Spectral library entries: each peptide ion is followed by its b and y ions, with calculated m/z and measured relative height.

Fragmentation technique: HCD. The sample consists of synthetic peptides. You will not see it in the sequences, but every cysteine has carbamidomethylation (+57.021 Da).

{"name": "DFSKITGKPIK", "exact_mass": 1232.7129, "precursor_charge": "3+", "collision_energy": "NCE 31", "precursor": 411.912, "data": [[147.1128, 60, "y1"], [179.1284, 12, "y3++"], [260.1969, 13, "y2"], [263.1026, 19, "b2"], [271.6867, 3, "y5++"], [322.2105, 10, "y6++"], [350.1347, 5, "b3"], [357.2496, 93, "y3"], [378.7525, 7, "y7++"], [442.8000, 23, "y8++"], [478.2296, 4, "b4"], [485.3446, 5, "y4"], [486.3160, 100, "y9++"], [487.7689, 2, "b9++"], [542.3661, 33, "y5"], [559.8502, 17, "y10++"], [591.3137, 9, "b5"], [643.4138, 79, "y6"], [692.3614, 4, "b6"], [756.4978, 68, "y7"], [877.4778, 2, "b8"]]}

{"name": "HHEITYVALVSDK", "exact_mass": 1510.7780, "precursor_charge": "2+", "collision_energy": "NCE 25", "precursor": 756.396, "data": [[147.1128, 6, "y1"], [262.1397, 5, "y2"], [275.1251, 56, "b2"], [349.1718, 21, "y3"], [404.1677, 9, "b3"], [440.7192, 3, "b7++"], [448.2402, 6, "y4"], [476.2378, 9, "b8++"], [517.2518, 7, "b4"], [532.7798, 8, "b9++"], [561.3243, 2, "y5"], [618.2994, 3, "b5"], [632.3614, 5, "y6"], [687.8668, 100, "y12++"], [731.4298, 2, "y7"], [781.3628, 4, "b6"], [880.4312, 7, "b7"], [894.4931, 6, "y8"], [951.4683, 8, "b8"], [995.5408, 15, "y9"], [1064.5524, 9, "b9"], [1108.6249, 17, "y10"], [1163.6207, 10, "b10"], [1237.6675, 66, "y11"], [1250.6528, 2, "b11"], [1365.6797, 5, "b12"], [1374.7263, 7, "y12"]]}

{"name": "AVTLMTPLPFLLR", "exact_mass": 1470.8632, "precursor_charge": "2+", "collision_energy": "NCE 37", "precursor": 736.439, "data": [[171.1128, 27, "b2"], [175.1190, 17, "y1"], [272.1605, 35, "b3"], [288.2030, 3, "y2"], [385.2445, 5, "b4"], [401.2871, 3, "y3"], [645.4083, 24, "y5"], [758.4923, 5, "y6"], [855.5451, 100, "y7"], [956.5928, 50, "y8"], [1087.6333, 51, "y9"], [1200.7173, 11, "y10"], [1301.7650, 7, "y11"]]}

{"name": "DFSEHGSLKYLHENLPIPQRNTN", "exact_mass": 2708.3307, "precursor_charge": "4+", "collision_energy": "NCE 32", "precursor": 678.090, "data": [[133.0608, 6, "y1"], [263.1026, 4, "b2"], [350.1347, 1, "b3"], [365.1855, 41, "y6++"], [504.2525, 3, "y4"], [515.2440, 3, "b13+++"], [553.2584, 30, "b14+++"], [590.9531, 10, "b15+++"], [616.2361, 3, "b5"], [623.3040, 6, "b16+++"], [632.3110, 8, "y5"], [707.8411, 5, "b12++"], [729.3638, 100, "y6"], [760.2897, 1, "b7"], [772.3624, 4, "b13++"], [816.4191, 2, "y21+++"], [829.3839, 20, "b14++"], [842.4479, 2, "y7"], [873.3737, 2, "b8"], [885.9259, 38, "b15++"], [934.4523, 6, "b16++"], [939.5007, 6, "y8"], [990.9943, 4, "b17++"]]}

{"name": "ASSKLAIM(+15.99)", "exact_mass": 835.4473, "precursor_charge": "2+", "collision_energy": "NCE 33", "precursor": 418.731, "data": [[159.0764, 23, "b2"], [166.0532, 100, "y1"], [246.1084, 8, "b3"], [279.1373, 24, "y2"], [350.1744, 7, "y3"], [374.2034, 6, "b4"], [463.2585, 6, "y4"], [487.2875, 24, "b5"], [558.3246, 25, "b6"], [591.3535, 6, "y5"], [671.4086, 6, "b7"], [678.3855, 18, "y6"], [765.4175, 9, "y7"]]}

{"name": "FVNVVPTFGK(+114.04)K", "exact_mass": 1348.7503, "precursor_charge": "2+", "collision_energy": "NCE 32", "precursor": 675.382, "data": [[147.1128, 2, "y1"], [247.1441, 13, "b2"], [361.1870, 42, "b3"], [389.2507, 5, "y2"], [396.2242, 2, "y6++"], [446.2722, 10, "y3"], [460.2554, 27, "b4"], [559.3239, 4, "b5"], [593.3406, 9, "y4"], [694.3882, 4, "y5"], [791.4410, 100, "y6"], [890.5094, 25, "y7"], [989.5778, 4, "y8"], [1103.6207, 8, "y9"]]}

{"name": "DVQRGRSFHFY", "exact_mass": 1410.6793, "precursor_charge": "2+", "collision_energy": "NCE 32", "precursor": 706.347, "data": [[182.0812, 7, "y1"], [215.1026, 5, "b2"], [329.1496, 18, "y2"], [343.1612, 1, "b3"], [356.6961, 2, "b6++"], [400.2121, 3, "b7++"], [466.2085, 12, "y3"], [473.7463, 3, "b8++"], [499.2623, 7, "b4"], [535.2700, 5, "y8++"], [542.2758, 29, "b9++"], [556.2838, 1, "b5"], [599.2993, 6, "y9++"], [613.2769, 2, "y4"], [615.8100, 24, "b10++"], [648.8334, 100, "y10++"], [700.3090, 3, "y5"], [712.3849, 4, "b6"], [856.4100, 1, "y6"], [913.4315, 11, "y7"], [946.4854, 2, "b8"], [1069.5326, 1, "y8"]]}

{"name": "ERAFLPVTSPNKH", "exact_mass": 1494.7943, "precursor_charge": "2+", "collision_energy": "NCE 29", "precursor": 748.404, "data": [[156.0768, 100, "y1"], [284.1717, 7, "y2"], [286.1510, 6, "b2"], [357.7003, 6, "b6++"], [495.2674, 21, "y4"], [504.2565, 3, "b4"], [582.2994, 9, "y5"], [617.3406, 32, "b5"], [670.8697, 4, "b12++"], [683.3471, 6, "y6"], [683.8831, 13, "y12++"], [813.4617, 18, "b7"], [879.4683, 17, "y8"], [914.5094, 15, "b8"], [1001.5414, 41, "b9"], [1210.6578, 4, "y11"], [1212.6372, 21, "b11"], [1340.7321, 64, "b12"]]}

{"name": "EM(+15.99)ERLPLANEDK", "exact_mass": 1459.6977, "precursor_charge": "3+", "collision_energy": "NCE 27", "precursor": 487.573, "data": [[147.1128, 5, "y1"], [262.1397, 16, "y2"], [277.0853, 2, "b2"], [281.6181, 2, "b4++"], [288.6348, 3, "y5++"], [338.1602, 5, "b5++"], [386.6866, 5, "b6++"], [391.1823, 5, "y3"], [393.7032, 33, "y7++"], [443.2286, 3, "b7++"], [450.2453, 1, "y8++"], [478.7471, 2, "b8++"], [505.2253, 28, "y4"], [528.2958, 8, "y9++"], [562.2290, 3, "b4"], [576.2624, 100, "y5"], [592.8171, 29, "y10++"], [666.3348, 7, "y11++"], [675.3130, 12, "b5"], [689.3464, 41, "y6"], [786.3992, 38, "y7"], [885.4499, 2, "b7"], [899.4833, 2, "y8"], [956.4870, 2, "b8"]]}

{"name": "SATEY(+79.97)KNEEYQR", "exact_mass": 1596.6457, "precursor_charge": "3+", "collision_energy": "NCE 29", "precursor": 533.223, "data": [[159.0764, 19, "b2"], [175.1190, 4, "y1"], [260.1241, 3, "b3"], [303.1775, 5, "y2"], [466.2408, 17, "y3"], [483.7356, 3, "y7++"], [595.2834, 11, "y4"], [605.2504, 39, "y8++"], [669.7717, 22, "y9++"], [712.2743, 5, "b11++"], [720.2956, 100, "y10++"], [724.3260, 8, "y5"], [755.8141, 7, "y11++"], [838.3690, 9, "y6"], [966.4639, 3, "y7"], [1209.4937, 2, "y8"]]}

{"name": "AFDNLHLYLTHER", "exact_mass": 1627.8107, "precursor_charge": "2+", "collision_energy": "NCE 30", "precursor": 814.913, "data": [[175.1190, 26, "y1"], [219.1128, 18, "b2"], [304.1616, 7, "y2"], [334.1397, 19, "b3"], [441.2205, 40, "y3"], [448.1827, 26, "b4"], [534.7829, 38, "y8++"], [542.2681, 35, "y4"], [561.2667, 27, "b5"], [591.3250, 8, "y9++"], [648.3464, 17, "y10++"], [655.3522, 27, "y5"], [698.3256, 40, "b6"], [705.8599, 23, "y11++"], [779.3940, 5, "y12++"], [811.4097, 21, "b7"], [818.4155, 100, "y6"], [931.4996, 100, "y7"], [974.4730, 14, "b8"], [1068.5585, 100, "y8"], [1087.5571, 6, "b9"], [1181.6426, 7, "y9"], [1410.7124, 6, "y11"]]}

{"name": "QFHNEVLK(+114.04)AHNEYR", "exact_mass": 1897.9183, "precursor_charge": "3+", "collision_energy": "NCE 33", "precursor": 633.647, "data": [[175.1190, 49, "y1"], [338.1823, 62, "y2"], [359.6670, 35, "y5++"], [395.1855, 23, "y6++"], [413.1932, 11, "b3"], [467.2249, 18, "y3"], [516.2545, 30, "y7++"], [572.7965, 36, "y8++"], [581.2678, 68, "y4"], [686.8521, 31, "y10++"], [718.3267, 85, "y5"], [743.8735, 43, "y11++"], [755.3471, 12, "b6"], [789.3638, 100, "y6"], [812.4030, 58, "y12++"], [868.4312, 29, "b7"], [1031.5017, 42, "y7"], [1144.5858, 39, "y8"]]}

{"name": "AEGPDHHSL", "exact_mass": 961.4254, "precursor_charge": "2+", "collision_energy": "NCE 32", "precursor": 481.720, "data": [[110.0706, 13, "imm(H)"], [132.1019, 8, "y1"], [201.0870, 63, "b2"], [219.1339, 25, "y2"], [247.1295, 2, "y4++"], [258.1085, 12, "b3"], [353.1694, 28, "y6++"], [356.1928, 33, "y3"], [381.6801, 100, "y7++"], [416.1726, 7, "b8++"], [446.2014, 13, "y8++"], [493.2518, 30, "y4"], [607.2471, 4, "b6"], [608.2787, 15, "y5"], [705.3315, 19, "y6"], [762.3529, 97, "y7"], [891.3955, 6, "y8"]]}

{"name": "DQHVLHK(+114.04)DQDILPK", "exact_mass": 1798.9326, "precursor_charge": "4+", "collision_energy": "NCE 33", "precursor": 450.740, "data": [[147.1128, 25, "y1"], [244.0928, 10, "b2"], [244.1656, 100, "y2"], [357.2496, 30, "y3"], [381.1517, 20, "b3"], [470.3337, 7, "y4"], [480.2201, 10, "b4"], [486.7541, 2, "b7++"], [544.2676, 9, "b8++"], [585.3607, 4, "y5"], [593.3042, 9, "b5"], [608.2969, 6, "b9++"], [665.8104, 16, "b10++"], [730.3631, 6, "b6"], [828.4462, 3, "y7"]]}